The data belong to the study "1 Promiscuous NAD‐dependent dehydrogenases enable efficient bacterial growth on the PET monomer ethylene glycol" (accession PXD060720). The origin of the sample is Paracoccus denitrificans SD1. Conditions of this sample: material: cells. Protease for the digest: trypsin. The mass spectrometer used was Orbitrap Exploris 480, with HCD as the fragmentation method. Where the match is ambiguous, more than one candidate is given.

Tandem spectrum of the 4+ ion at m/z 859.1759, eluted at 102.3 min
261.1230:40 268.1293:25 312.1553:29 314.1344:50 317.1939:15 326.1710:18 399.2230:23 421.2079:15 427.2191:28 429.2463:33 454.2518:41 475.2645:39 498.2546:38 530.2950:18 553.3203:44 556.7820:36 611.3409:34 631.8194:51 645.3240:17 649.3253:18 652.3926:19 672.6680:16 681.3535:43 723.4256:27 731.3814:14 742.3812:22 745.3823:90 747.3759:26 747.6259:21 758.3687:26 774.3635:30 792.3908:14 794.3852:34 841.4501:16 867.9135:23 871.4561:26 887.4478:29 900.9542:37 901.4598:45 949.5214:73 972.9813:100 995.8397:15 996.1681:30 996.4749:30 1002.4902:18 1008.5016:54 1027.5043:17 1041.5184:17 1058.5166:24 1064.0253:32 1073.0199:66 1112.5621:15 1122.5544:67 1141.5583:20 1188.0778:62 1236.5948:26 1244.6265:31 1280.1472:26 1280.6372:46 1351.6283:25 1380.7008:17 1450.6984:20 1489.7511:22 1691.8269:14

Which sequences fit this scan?
TSPYPTDIALMVEAPIFHVN[+0.9840]GDDPEAVVHAAR
Certainty: 0.98

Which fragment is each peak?
261.12 internal PY, 268.13 b3-H2O, 314.13 internal PTD, 317.19 y3, 399.22 internal EAVV, 427.22 internal PTDI, 454.25 y4, 475.26 y9^2, 498.25 internal PTDIA, 553.32 y5, 611.34 internal PTDIAL, 652.39 y6, 672.67 y19^3, 723.43 y7, 792.39 y22^3, 794.39 y15^2, 867.91 y16^2, 949.52 y9, 972.98 y18^2, 995.84 y28^3, 996.17 y28^3 isotope, 1008.50 y19^2, 1041.52 b10-H2O, 1064.03 y20-H2O^2, 1073.02 y20^2, 1122.55 y21^2, 1188.08 y22^2, 1236.59 y12, 1244.63 y23^2, 1280.15 y24^2, 1351.63 y13, 1450.70 y14

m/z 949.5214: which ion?
For m/z 949.5214, the assignment is y9: the last 9 residues (PEAVVHAAR), charge 1+.

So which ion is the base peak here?
The signal at m/z 972.9813 corresponds to y18^2, namely the last 18 residues (PIFHVNGDDPEAVVHAAR), charge 2+.

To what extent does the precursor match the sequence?
The deviation from the calculated m/z of 859.1738 is +2.5 ppm.